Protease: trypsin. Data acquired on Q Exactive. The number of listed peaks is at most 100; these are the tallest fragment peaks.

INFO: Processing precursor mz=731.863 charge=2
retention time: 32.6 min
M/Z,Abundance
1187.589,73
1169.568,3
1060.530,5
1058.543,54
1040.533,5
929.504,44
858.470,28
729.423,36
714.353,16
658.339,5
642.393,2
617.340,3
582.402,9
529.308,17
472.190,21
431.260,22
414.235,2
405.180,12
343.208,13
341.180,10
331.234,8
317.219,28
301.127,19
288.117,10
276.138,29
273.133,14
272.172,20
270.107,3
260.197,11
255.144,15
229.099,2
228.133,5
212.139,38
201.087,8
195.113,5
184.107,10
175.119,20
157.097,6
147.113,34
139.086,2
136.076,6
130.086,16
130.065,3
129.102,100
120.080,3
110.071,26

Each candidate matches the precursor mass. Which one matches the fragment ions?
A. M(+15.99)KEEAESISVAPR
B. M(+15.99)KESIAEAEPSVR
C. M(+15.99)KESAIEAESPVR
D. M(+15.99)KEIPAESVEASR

Which one? A, M(+15.99)KEEAESISVAPR. b and y ions matched: 13 for A, 6 for B, 6 for C and 6 for D.

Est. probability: 99%
Peak labels: y1 = 175.119, EA internal = 201.087, b2-CH4SO = 212.139, y2-NH3 = 255.144, AES-H2O internal = 270.107, y2 = 272.172, b2 = 276.138, AES internal = 288.117, b3-CH4SO = 341.180, y3 = 343.208, b3 = 405.180, y5 = 529.308, y6 = 642.393, y12(2+) = 658.339, y7 = 729.423, y8 = 858.470, y9 = 929.504, y10-H2O = 1040.533, y10 = 1058.543, y11-H2O = 1169.568, y11 = 1187.589